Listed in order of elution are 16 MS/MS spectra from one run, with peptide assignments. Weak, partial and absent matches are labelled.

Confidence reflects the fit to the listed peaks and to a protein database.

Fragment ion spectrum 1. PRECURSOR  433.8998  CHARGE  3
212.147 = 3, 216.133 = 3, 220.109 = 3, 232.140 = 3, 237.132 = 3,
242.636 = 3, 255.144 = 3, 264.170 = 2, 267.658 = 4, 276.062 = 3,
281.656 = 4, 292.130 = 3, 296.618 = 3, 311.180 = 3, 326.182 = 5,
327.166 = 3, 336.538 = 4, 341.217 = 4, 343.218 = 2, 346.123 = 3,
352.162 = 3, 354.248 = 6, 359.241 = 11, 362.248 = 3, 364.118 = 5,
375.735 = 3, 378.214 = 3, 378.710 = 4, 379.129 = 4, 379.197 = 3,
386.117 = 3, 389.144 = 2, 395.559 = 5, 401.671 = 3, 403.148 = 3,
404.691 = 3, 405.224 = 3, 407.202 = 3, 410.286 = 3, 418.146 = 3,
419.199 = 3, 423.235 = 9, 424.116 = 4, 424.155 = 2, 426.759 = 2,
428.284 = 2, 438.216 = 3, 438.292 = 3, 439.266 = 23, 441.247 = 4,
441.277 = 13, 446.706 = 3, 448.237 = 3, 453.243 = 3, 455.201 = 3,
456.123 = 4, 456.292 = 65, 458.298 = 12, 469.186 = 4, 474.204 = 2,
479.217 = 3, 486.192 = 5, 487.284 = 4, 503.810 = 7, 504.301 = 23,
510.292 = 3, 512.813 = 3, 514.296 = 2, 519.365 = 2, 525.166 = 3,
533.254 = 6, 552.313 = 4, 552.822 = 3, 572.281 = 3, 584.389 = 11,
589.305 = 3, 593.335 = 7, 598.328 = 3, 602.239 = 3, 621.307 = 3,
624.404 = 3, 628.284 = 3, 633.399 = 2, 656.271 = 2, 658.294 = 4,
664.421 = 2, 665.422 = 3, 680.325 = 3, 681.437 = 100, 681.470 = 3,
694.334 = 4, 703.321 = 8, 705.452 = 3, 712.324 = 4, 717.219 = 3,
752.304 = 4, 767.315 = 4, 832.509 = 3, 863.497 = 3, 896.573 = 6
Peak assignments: -
Top candidate: unknown
Observed mass: 1298.678 Da

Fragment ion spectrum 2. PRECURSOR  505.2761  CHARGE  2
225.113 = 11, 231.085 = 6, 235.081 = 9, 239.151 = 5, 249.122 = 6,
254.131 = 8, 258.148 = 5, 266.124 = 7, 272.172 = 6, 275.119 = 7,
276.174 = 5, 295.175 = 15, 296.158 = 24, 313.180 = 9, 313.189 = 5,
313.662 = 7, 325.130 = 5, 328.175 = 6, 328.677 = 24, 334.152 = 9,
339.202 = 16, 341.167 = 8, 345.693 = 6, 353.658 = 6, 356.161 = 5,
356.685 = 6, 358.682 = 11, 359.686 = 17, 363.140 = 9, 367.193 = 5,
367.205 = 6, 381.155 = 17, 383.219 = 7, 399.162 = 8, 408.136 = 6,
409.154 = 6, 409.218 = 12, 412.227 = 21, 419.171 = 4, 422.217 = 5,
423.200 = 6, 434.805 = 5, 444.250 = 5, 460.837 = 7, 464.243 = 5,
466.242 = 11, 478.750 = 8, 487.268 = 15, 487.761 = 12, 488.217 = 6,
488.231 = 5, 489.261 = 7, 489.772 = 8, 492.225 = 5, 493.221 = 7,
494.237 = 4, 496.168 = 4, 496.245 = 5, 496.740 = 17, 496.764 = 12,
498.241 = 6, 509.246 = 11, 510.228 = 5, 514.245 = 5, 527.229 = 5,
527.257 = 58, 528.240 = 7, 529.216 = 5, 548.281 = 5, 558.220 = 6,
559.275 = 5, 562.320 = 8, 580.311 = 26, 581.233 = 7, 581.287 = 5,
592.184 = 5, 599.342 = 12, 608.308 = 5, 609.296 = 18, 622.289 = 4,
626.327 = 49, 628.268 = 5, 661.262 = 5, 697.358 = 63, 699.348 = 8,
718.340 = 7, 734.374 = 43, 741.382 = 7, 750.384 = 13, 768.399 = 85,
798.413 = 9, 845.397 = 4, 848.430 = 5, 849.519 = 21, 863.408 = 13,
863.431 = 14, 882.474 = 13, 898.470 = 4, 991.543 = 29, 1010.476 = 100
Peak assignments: -
Top candidate: unidentified
Observed mass: 1008.538 Da

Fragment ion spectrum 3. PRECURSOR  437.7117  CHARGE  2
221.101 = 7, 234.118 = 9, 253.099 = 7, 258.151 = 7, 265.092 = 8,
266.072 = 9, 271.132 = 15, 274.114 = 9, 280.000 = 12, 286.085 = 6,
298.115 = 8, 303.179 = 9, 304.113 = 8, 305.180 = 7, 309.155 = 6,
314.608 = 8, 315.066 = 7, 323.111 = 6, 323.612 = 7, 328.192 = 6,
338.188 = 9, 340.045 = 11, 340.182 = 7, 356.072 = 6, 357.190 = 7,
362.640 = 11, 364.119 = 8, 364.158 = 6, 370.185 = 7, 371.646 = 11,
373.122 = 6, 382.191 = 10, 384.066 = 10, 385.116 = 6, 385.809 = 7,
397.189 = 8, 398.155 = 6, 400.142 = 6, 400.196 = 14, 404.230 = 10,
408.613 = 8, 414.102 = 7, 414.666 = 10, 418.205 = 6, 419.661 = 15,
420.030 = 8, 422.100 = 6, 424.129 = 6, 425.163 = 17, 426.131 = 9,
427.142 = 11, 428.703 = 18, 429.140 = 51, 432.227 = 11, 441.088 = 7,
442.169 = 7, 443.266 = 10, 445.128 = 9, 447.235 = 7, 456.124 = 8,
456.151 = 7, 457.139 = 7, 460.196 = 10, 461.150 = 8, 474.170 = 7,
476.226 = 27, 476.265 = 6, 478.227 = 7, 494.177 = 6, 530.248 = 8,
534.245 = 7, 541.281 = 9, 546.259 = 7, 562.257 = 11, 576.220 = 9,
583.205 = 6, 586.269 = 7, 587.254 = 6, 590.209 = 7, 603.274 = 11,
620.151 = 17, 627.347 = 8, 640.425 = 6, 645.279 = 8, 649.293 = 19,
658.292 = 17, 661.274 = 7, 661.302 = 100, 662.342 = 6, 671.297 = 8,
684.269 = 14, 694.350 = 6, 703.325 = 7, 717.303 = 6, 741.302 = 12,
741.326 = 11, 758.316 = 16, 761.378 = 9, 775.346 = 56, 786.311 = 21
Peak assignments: {"661.302": "y5", "775.346": "y6", "476.226": "y3", "428.703": "precursor-H2O(2+)", "758.316": "y6-NH3", "586.269": "y4-H2O", "587.254": "y4-NH3"}
Top candidate: VNGQWDR
Confidence: 25%
Observed mass: 873.409 Da

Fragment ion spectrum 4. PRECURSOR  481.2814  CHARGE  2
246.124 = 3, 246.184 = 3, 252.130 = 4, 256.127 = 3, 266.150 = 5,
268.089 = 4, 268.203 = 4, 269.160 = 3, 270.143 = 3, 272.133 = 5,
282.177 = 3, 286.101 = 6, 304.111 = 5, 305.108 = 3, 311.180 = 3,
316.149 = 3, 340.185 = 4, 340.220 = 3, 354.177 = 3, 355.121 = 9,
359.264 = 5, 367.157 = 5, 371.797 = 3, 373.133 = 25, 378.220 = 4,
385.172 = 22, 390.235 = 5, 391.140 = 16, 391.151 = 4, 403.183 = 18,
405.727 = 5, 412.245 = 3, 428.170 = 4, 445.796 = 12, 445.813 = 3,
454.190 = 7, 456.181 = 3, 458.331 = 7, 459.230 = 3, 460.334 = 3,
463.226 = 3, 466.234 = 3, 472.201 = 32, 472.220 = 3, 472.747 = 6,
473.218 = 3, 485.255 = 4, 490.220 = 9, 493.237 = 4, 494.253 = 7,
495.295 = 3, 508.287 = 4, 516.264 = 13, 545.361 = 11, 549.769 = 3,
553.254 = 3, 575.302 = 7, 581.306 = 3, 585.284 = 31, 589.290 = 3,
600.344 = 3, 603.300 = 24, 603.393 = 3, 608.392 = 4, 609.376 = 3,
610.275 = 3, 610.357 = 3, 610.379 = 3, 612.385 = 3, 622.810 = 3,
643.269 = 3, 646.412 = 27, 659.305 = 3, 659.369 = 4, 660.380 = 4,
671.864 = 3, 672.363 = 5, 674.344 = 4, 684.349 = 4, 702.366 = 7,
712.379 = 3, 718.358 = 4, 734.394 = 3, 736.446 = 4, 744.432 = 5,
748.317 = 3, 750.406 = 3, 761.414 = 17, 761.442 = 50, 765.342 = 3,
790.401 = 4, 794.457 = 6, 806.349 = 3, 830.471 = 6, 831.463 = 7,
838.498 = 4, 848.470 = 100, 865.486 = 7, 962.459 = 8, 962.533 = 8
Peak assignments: -
Top candidate: unidentified
Observed mass: 960.548 Da

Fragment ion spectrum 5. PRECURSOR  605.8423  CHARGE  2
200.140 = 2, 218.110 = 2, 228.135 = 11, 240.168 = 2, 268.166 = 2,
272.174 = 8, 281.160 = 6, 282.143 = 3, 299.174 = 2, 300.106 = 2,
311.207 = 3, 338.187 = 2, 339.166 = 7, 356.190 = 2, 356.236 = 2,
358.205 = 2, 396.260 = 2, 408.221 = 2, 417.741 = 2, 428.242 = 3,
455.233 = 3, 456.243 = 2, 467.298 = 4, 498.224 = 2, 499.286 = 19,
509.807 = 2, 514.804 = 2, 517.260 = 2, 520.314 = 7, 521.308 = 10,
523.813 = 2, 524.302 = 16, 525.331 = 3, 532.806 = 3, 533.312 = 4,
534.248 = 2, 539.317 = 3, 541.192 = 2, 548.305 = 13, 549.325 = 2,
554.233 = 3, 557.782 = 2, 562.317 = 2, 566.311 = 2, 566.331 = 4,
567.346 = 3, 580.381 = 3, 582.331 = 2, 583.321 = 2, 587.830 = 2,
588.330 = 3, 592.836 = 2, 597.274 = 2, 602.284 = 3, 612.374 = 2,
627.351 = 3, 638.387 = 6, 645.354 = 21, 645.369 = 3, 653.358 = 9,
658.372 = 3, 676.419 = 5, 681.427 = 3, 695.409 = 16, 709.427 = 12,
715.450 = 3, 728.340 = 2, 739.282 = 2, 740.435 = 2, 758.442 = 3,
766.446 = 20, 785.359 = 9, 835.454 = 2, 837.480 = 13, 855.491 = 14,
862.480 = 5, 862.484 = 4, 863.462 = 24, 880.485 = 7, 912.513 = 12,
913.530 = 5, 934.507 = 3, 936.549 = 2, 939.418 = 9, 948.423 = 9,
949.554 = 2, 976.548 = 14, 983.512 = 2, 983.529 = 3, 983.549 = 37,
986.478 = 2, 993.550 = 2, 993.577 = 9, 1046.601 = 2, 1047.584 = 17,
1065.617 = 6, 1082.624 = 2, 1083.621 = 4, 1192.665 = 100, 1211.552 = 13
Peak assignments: -
Top candidate: none found
Observed mass: 1209.670 Da

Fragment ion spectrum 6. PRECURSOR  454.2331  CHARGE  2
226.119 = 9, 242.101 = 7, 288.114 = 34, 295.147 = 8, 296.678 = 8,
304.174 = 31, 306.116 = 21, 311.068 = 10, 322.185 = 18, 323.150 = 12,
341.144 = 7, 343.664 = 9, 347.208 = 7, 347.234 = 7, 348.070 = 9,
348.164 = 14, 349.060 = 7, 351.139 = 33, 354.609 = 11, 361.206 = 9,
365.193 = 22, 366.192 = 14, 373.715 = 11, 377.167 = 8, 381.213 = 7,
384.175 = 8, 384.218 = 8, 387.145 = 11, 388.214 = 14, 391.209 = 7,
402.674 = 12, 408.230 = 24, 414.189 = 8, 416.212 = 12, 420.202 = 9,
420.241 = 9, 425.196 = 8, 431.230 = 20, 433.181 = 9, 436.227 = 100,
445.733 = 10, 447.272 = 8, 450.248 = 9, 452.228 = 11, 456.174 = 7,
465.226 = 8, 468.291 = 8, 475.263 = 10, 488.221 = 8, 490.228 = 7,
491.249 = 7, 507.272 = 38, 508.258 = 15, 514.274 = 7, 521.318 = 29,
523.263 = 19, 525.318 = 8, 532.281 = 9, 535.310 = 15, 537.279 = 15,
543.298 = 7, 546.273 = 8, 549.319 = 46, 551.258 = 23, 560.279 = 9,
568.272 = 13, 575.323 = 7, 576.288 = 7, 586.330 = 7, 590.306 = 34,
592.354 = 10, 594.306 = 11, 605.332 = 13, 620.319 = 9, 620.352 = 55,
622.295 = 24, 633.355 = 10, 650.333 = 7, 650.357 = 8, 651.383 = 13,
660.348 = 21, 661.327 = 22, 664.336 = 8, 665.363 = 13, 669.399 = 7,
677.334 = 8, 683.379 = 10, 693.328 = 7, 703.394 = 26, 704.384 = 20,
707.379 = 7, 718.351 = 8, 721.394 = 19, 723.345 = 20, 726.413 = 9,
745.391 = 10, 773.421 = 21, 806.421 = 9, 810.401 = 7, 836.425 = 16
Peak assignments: -
Top candidate: unassigned
Observed mass: 906.452 Da

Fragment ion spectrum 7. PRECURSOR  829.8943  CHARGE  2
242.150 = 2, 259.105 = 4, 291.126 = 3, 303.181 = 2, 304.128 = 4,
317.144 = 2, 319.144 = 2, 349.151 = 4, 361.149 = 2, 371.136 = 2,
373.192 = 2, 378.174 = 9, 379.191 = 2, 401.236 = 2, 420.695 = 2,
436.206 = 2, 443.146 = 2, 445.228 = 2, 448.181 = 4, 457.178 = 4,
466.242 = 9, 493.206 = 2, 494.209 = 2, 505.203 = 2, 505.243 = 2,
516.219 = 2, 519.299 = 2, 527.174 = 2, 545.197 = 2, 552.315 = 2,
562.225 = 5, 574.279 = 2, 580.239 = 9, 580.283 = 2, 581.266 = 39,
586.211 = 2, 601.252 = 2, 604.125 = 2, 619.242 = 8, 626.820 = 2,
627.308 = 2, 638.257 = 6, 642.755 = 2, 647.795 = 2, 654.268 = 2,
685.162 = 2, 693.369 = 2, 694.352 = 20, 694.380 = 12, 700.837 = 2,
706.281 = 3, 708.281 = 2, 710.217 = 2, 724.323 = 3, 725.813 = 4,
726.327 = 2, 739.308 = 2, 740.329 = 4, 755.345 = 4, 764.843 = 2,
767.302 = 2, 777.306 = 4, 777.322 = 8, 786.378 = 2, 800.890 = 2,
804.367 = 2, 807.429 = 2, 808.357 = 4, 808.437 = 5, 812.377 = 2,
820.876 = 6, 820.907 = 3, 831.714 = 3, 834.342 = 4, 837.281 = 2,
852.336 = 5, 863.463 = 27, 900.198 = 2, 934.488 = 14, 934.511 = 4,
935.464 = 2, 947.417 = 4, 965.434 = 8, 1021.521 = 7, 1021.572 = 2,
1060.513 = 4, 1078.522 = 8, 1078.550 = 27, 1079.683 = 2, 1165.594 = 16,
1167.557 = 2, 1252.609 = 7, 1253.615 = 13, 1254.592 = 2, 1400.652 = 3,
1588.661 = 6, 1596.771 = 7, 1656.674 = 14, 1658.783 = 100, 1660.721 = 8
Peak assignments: -
Top candidate: no reliable match
Observed mass: 1657.774 Da

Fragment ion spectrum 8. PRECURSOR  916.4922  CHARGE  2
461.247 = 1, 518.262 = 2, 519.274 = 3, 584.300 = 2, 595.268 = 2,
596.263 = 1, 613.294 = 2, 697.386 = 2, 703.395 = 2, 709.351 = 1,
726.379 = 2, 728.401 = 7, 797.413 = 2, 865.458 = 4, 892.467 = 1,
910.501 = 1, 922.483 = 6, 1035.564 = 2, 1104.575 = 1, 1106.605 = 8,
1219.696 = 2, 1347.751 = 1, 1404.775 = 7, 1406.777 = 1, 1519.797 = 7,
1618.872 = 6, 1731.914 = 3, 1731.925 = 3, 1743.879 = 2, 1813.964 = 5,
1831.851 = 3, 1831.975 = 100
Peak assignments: -
Top candidate: unassigned
Observed mass: 1830.970 Da
Several fragments fit a peptide of similar m/z: VNVNGGAIAIGHPIGASGAR/2 at m/z 915.99, with y5 461.247, y8 728.401, y9 865.458, y10 922.483, y11 1035.564, y12 1106.605, y13 1219.696, y15 1347.751, y16 1404.775, y19 1731.925

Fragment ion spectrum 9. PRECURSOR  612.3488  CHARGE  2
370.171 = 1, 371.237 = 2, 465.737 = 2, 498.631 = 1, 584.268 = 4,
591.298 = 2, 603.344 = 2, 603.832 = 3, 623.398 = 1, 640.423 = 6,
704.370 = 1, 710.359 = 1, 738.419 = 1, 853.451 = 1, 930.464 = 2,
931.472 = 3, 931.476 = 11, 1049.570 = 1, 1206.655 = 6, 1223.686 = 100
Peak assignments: -
Top candidate: unidentified
Observed mass: 1222.683 Da

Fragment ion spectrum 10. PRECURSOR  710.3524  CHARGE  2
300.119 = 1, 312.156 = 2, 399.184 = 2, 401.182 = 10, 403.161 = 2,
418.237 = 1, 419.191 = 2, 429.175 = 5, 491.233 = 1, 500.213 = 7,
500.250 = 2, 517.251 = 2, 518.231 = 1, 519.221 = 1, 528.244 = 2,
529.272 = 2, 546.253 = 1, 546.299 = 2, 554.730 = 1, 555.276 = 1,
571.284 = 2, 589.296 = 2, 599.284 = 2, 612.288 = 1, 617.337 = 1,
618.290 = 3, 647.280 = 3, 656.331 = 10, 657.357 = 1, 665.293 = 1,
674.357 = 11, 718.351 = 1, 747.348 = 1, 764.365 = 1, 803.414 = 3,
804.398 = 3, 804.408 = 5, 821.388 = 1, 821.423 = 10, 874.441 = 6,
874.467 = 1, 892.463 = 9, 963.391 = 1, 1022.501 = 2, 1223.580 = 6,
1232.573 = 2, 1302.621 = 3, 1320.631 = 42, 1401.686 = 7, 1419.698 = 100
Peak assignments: -
Top candidate: no confident match
Observed mass: 1418.690 Da

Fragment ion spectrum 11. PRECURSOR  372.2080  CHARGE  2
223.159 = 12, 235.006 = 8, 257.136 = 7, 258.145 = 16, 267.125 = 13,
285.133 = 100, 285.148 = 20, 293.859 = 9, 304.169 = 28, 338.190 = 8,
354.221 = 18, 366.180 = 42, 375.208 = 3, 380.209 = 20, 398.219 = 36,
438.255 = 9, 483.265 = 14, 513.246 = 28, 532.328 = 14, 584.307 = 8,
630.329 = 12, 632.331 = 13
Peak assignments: -
Top candidate: unidentified
Observed mass: 742.401 Da

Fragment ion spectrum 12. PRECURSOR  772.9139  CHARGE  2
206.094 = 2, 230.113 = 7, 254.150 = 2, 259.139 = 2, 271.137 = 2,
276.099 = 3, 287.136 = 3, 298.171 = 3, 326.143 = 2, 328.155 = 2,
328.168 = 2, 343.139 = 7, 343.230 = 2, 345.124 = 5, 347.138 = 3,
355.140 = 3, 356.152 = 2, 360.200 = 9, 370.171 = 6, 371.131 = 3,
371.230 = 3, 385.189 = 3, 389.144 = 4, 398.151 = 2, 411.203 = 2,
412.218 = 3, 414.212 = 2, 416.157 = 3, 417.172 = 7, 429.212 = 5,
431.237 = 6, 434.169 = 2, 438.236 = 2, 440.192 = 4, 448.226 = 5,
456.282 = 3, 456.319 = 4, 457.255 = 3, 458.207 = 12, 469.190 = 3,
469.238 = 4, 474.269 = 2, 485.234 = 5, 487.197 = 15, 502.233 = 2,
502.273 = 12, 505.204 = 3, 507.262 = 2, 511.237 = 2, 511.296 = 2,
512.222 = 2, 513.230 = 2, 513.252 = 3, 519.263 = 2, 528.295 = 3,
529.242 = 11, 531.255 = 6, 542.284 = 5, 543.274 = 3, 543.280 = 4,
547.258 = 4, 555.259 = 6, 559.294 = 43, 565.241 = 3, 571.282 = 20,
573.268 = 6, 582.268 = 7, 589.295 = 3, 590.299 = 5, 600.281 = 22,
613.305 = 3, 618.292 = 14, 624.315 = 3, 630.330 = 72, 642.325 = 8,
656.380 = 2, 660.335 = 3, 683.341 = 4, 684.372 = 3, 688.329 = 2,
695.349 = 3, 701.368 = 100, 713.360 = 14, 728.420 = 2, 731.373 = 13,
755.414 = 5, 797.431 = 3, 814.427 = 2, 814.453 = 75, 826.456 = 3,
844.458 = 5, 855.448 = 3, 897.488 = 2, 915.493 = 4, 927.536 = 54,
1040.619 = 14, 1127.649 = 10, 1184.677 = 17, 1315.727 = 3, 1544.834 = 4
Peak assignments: -
Top candidate: no confident match
Observed mass: 1543.813 Da

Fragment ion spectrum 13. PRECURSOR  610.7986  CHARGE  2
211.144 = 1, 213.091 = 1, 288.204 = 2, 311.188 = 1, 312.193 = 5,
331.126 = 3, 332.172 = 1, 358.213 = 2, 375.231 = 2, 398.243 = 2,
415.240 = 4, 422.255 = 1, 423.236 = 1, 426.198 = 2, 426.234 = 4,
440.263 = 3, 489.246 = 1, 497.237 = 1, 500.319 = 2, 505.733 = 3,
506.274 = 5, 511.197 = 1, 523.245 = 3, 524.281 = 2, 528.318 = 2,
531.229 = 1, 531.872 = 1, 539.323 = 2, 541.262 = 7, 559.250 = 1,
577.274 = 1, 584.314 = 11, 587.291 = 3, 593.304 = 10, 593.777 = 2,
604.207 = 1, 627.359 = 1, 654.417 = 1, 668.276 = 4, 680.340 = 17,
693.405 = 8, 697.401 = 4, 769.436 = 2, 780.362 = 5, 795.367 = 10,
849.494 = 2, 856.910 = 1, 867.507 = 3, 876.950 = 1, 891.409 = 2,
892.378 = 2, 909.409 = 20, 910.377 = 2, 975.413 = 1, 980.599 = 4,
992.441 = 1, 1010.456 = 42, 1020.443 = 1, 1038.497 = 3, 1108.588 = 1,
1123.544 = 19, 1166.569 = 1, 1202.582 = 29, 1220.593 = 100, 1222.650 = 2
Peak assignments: -
Top candidate: no reliable match
Observed mass: 1219.583 Da

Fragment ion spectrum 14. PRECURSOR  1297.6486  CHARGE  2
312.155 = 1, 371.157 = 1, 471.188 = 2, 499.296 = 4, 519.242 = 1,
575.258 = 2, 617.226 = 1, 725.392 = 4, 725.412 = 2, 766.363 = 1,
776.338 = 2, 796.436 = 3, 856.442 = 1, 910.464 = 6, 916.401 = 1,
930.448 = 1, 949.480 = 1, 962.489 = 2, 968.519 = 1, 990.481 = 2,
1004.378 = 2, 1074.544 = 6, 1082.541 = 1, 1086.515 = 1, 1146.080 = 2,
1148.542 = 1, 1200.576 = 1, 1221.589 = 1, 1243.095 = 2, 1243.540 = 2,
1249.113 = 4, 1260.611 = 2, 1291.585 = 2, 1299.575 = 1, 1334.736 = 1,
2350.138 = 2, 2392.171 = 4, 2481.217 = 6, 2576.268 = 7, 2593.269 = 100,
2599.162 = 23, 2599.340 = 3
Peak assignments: -
Top candidate: none found
Observed mass: 2593.283 Da
Several fragments fit a peptide of similar m/z: TTTQSAGEITGNVLFYNAPEPLNR/2 at m/z 1297.14, with y4 499.296, b5 519.242, y6 725.392, b8 776.338, y7 796.436, b13 1260.611

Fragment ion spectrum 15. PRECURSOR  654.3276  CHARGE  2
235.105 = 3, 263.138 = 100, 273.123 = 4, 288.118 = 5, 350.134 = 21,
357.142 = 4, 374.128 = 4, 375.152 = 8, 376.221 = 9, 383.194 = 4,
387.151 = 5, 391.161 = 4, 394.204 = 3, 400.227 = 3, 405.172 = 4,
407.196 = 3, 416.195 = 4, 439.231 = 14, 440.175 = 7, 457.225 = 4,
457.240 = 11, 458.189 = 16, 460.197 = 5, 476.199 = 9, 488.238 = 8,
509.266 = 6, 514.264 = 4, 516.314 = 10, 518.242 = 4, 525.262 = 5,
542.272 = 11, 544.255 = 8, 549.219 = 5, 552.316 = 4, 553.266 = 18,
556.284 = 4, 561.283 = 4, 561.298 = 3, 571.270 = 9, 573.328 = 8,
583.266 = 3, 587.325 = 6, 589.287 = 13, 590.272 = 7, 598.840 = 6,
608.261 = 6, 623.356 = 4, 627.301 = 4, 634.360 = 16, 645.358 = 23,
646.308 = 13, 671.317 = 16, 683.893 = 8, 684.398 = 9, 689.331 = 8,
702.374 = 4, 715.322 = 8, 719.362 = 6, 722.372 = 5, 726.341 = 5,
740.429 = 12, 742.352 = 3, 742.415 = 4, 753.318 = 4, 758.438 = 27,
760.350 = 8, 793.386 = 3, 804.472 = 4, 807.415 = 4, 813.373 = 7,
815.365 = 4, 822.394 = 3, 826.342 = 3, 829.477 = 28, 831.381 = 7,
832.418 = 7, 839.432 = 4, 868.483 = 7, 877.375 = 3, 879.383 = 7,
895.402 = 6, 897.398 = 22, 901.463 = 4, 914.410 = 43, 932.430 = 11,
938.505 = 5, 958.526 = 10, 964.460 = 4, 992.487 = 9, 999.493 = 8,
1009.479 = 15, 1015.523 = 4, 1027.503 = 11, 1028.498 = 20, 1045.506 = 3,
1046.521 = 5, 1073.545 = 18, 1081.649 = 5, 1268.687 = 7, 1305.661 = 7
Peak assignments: -
Top candidate: none found
Observed mass: 1306.641 Da
Several fragments fit a peptide of similar m/z: SFDQALEEVLR/2 at m/z 653.83, with b2 235.105, b3 350.134, y4 516.314, y5 645.358, y6 758.438, y7 829.477

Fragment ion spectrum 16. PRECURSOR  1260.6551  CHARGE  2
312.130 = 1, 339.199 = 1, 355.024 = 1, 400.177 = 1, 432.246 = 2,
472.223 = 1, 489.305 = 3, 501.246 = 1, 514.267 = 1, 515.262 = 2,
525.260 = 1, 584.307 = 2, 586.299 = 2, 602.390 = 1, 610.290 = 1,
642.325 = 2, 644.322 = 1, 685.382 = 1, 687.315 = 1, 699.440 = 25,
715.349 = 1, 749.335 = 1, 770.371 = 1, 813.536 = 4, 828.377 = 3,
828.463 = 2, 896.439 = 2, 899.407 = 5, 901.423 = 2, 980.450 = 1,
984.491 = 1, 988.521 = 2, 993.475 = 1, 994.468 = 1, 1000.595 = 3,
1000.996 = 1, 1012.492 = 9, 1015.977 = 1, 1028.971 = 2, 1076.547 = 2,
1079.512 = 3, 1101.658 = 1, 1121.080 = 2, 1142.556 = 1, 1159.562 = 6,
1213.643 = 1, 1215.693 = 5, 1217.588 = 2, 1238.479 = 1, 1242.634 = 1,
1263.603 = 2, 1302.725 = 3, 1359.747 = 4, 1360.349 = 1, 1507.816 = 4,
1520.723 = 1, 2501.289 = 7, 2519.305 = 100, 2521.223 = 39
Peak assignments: -
Top candidate: unidentified
Observed mass: 2519.296 Da
Several fragments fit a peptide of similar m/z: AEAQLAEDAIFGSNTSTLPITGLAK/2 at m/z 1259.65, with y5 489.305, b6 584.307, y6 602.390, y7 699.440, b8 828.377, b9 899.407, b10 1012.492, y11 1101.658, b11 1159.562, y12 1215.693, y13 1302.725, y14 1359.747

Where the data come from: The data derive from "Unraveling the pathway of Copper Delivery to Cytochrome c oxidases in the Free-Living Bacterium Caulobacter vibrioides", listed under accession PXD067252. The biological material was derived from Caulobacter vibrioides NA1000. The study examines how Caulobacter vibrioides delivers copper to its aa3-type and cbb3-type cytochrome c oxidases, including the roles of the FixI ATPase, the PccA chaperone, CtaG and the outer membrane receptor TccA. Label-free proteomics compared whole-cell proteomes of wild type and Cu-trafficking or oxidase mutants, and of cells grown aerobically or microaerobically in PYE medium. Experimental condition: strain: NA1000; material: whole cells. Enzymatic digestion was performed using trypsin. Source instrument: timsTOF Pro.